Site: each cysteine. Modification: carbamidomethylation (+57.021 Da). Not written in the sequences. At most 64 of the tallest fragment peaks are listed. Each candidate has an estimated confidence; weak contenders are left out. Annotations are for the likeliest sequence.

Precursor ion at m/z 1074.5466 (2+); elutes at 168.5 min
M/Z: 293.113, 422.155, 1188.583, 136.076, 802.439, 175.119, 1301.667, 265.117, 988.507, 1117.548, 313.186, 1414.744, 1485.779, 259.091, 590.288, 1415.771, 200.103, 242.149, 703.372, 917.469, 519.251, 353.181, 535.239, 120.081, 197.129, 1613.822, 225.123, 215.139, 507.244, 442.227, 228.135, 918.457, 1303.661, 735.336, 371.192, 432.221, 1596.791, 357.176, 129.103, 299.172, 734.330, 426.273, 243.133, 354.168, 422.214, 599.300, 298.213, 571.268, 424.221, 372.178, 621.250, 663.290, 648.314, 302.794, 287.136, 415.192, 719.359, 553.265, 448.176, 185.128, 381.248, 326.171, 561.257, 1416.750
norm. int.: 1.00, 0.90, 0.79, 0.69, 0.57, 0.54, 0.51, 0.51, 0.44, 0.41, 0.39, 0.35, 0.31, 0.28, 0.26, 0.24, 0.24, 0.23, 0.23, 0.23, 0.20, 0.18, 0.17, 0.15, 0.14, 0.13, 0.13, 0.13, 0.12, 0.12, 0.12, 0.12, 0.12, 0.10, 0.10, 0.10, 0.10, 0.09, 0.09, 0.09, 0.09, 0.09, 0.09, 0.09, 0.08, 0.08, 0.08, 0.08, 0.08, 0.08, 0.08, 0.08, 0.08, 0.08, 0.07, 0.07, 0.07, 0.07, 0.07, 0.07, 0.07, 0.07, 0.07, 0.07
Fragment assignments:
- y1, 175.119
- y3, 432.221
- y4, 519.251
- y5, 590.288
- y6, 703.372
- y7, 802.439
- y8, 917.469
- y9, 988.507
- y10, 1117.548
- y11, 1188.583
- y12, 1301.667
- y13, 1414.744
- y14, 1485.779
- b2, 293.113
- b3, 422.155
- b4, 535.239
- b5, 663.290
- b6, 734.330
- y2-17, 287.136
- y3-17, 415.192
- a2, 265.117
- a4, 507.244
- internal AL, 185.128
- internal QA, 200.103
- internal EI-28, 215.139
- internal EI-18, 225.123
- internal IQ, 242.149
- internal EI, 243.133
- internal EE, 259.091
- internal ALL, 298.213
- internal IQA, 313.186
- internal EIQ-18, 353.181
- internal EEI-18, 354.168
- internal EIQ, 371.192
- internal EEI, 372.178
- internal IQAL, 426.273
- internal EIQA, 442.227
- imm. Y, 136.076
Proposed sequence: YEEIQALLAEADVIASQER
Probability: 99%
Monoisotopic mass: 2147.0746 Da
Mass error: +1.9 ppm
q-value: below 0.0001
Protein match: Peptide chain release factor 1 (prfA, B4EVR7)
Order not fixed by the main ion series: Y1-E2, Q17-E18

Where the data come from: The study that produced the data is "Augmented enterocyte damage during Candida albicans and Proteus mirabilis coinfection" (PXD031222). Species listed for the study: Candida albicans and Proteus mirabilis HI4320. Recorded for this sample: strain: HI4320; medium: KBM cell culture medium; treatment: none (unconditioned medium); time: 5 h. The peptides come from proteins digested with trypsin. Instrument for these spectra: Q Exactive HF.